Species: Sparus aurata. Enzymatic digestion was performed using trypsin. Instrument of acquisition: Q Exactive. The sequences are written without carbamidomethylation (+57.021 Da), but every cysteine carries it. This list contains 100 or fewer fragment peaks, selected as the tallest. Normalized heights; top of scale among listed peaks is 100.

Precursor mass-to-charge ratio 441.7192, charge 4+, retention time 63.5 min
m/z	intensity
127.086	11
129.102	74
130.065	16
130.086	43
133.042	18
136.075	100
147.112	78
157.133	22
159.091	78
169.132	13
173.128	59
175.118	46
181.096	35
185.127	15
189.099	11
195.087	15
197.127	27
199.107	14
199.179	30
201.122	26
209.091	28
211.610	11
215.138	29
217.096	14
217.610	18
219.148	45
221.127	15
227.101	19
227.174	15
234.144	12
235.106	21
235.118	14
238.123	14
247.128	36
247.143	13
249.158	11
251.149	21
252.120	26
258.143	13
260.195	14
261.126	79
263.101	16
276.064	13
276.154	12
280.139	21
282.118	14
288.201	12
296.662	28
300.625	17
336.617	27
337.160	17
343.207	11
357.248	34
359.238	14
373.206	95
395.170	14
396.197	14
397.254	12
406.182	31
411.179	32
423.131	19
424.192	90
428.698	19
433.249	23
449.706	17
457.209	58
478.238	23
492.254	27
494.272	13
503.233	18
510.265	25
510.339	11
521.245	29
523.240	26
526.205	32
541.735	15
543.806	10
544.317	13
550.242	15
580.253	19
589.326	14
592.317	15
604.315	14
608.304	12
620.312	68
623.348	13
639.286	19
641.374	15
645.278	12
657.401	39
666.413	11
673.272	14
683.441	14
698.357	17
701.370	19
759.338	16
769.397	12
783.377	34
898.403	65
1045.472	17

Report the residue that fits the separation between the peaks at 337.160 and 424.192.
Spacing 87.032 -> serine (S), residue mass 87.032.

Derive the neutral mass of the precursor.
In daltons, 1762.848, from (m/z − 1.00728) × 4.

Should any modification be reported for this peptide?
None.

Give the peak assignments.
m/z 147.112: y1 +K
m/z 276.154: y2 +E
m/z 373.206: y3 +P
m/z 510.265: y4 +H
m/z 623.348: y5 +I
m/z 783.377: y6 +C
m/z 898.403: y7 +D
m/z 449.706: y7 2+
m/z 1045.472: y8 +F
m/z 523.240: y8 2+
m/z 280.139: b3 +AAH
m/z 337.160: b4 +G
m/z 424.192: b5 +S
m/z 521.245: b6 +P
m/z 261.126: b6 2+
m/z 620.312: b7 +V
m/z 129.102: y1-H2O
m/z 130.086: y1-NH3
m/z 258.143: y2-H2O
m/z 492.254: y4-H2O
m/z 406.182: b5-H2O
m/z 503.233: b6-H2O
m/z 252.120: b6-H2O 2+
m/z 701.370: b8-H2O
m/z 396.197: a5
m/z 592.317: a7
m/z 282.118: int HGS
m/z 411.179: int CIH
m/z 423.131: int FDC
m/z 526.205: int DCIH
m/z 133.042: C(cam) immonium

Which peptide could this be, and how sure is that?
  AAHGSPVVFDCIHPEK	0.99